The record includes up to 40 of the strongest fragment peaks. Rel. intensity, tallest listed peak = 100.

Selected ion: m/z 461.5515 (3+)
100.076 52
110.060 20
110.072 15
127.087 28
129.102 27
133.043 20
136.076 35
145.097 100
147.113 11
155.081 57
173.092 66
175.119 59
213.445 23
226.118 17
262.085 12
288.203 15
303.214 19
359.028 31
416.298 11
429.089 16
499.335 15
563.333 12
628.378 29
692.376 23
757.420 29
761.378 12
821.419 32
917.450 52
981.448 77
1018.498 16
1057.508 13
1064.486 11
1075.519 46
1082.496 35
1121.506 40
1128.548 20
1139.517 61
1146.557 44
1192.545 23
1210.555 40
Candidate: ATAGTC[+57.0215]EEM[+15.9949]IKR
Match confidence: 99%
PTMs: carbamidomethylation on C6 and oxidation on M9
Calculated mass: 1381.6330 Da
Precursor mass error: -0.2 ppm
Bonds covered: 10 of 11
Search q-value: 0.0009
Protein: Ribulose bisphosphate carboxylase large chain (rbcL, Q3C1J4)
Location: 242-253
Order taken from the database: A1-T2
Fragment matches: 175.119 -> y1; 303.214 -> y2; 416.298 -> y3; 563.333 -> y4; 692.376 -> y5; 821.419 -> y6; 981.448 -> y7; 1082.496 -> y8; 1139.517 -> y9; 1210.555 -> y10; 173.092 -> b2; 499.335 -> y4-CH4SO; 628.378 -> y5-CH4SO; 757.420 -> y6-CH4SO; 917.450 -> y7-CH4SO; 1018.498 -> y8-CH4SO; 1064.486 -> y8-H2O; 1075.519 -> y9-CH4SO; 1121.506 -> y9-H2O; 1146.557 -> y10-CH4SO; 1192.545 -> y10-H2O; 155.081 -> b2-H2O; 226.118 -> b3-H2O; 145.097 -> a2; 262.085 -> int. TC[+57.0215]; 133.043 -> imm C(cam)

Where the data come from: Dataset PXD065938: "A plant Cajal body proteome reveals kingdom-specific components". The sample is from Nicotiana benthamiana. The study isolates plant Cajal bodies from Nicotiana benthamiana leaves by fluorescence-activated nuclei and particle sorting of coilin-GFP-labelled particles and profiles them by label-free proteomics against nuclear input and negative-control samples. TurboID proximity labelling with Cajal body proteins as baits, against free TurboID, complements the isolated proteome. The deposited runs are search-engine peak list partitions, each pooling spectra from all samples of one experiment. Sample conditions: material: leaf; extract: streptavidin-enriched biotinylated proteins; treatment: biotin labelling; method: Q Exactive HF, top7; pooled peak list. Protein cleavage by trypsin. The software merged each recognised isotope cluster into one peak at charge 1.